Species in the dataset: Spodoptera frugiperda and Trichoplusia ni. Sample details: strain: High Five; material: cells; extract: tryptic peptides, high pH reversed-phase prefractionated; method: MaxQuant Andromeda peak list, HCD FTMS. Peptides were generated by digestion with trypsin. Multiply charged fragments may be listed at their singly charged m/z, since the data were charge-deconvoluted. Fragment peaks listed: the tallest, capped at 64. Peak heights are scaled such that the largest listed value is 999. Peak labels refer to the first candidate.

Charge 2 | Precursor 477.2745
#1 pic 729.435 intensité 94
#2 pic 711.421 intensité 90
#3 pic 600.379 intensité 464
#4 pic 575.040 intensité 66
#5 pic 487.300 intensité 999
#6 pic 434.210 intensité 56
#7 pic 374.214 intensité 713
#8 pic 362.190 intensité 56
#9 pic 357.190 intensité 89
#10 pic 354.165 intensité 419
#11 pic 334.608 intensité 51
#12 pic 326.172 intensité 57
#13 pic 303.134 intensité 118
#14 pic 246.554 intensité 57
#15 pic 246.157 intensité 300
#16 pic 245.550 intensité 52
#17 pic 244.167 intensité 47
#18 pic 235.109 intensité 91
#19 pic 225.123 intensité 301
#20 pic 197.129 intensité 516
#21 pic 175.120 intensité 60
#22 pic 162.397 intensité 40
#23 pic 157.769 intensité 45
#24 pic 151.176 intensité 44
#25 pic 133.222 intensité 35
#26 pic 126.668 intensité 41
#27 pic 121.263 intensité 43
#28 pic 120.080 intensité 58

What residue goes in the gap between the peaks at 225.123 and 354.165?
Here the gap is 129.042, a match for glutamate (E) with its residue mass of 129.043.

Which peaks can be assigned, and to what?
175.120 y1, 197.129 a2, 225.123 b2, 246.157 y2, 326.172 a3, 354.165 b3, 357.190 y3-NH3, 374.214 y3, 487.300 y4, 600.379 y5, 711.421 y6-H2O, 729.435 y6

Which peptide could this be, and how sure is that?
1. [Gln->pyro-Glu]-QLELLQAR (99%)

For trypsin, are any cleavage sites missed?
Missed cleavages: none.